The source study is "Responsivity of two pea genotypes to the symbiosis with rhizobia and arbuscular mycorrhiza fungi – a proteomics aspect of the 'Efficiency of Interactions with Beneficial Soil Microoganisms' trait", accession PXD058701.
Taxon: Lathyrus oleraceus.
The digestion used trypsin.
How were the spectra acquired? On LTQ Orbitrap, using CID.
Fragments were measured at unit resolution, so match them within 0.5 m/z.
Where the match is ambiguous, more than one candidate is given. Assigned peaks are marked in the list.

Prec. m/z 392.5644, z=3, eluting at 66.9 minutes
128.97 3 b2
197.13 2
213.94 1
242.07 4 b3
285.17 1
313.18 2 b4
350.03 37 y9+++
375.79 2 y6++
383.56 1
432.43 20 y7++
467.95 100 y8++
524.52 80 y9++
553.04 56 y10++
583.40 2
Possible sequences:
#1 AGIALNDKFVK, 0.99
Mods: none; Theoretical neutral mass: 1174.6710 Da; Measured neutral mass: 1174.671 Da; Order not shown by the fragments: N6-K11